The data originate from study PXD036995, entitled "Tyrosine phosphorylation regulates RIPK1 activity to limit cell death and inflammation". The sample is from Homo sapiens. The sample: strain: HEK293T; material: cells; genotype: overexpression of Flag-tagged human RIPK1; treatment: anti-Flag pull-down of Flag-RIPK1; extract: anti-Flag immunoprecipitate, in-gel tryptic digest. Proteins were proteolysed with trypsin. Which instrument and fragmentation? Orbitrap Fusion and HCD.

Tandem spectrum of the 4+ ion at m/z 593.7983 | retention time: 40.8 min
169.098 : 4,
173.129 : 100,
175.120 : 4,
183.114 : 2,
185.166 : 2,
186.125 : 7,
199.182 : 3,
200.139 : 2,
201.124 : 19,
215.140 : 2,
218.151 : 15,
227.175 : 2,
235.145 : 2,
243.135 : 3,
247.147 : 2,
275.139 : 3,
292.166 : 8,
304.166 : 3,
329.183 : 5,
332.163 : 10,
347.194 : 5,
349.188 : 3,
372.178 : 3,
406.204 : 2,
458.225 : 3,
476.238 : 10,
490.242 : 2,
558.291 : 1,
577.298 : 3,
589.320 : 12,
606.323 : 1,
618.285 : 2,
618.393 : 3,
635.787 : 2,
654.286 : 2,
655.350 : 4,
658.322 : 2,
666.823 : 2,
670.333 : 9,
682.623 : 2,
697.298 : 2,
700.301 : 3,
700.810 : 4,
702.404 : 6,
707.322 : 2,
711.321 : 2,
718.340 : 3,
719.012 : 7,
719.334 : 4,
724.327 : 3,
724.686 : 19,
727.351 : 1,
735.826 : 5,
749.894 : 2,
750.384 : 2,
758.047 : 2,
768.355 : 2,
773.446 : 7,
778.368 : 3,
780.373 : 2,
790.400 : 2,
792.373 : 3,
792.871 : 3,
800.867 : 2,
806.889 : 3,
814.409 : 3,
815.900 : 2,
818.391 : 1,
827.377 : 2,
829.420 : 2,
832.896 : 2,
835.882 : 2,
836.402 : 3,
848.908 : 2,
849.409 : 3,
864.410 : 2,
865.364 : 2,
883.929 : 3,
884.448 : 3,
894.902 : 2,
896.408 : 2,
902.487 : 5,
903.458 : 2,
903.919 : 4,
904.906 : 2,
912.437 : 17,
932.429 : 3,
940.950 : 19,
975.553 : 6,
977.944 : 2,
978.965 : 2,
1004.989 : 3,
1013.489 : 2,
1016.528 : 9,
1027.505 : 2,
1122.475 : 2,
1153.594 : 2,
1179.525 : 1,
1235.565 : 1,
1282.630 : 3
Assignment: TVYK(cam)GPNC(cam)IEHNEALLEEAK
ID confidence: low, 50%
Other contenders: TVYKGPNC(cam)IE(cam)HNEALLEEAK, very low, 15%; something else, very low, 35%
Same sequence; the site is what is uncertain.
Observed mass: 2371.164 Da
Peak assignments, assuming the first: y2+ 218.151, y3+ 347.194, y4+ 476.238, y5+ 589.320, y6+ 702.404, y7+ 773.446, y8+ 902.487, y9+ 1016.528, y10+ 1153.594, y10++ 577.298, y11+ 1282.630, y13++ 778.368, y15++ 883.929, y16++ 912.437, y17++ 1004.989, y17+++ 670.333, y18+++ 724.686, b2+ 201.124, b5+ 606.323, b14++ 835.882, b17++ 1013.489, b18+++ 719.012, y2-H2O+ 200.139, y3-H2O+ 329.183, y4-H2O+ 458.225, y16-NH3++ 903.919, b2-H2O+ 183.114, b14-NH3++ 827.377, a2+ 173.129, int(LL-CO) 199.182, int(IE-CO) 215.140, int(LL) 227.175, int(IE) 243.135, int(YK(cam)) 349.188, int(LEE) 372.178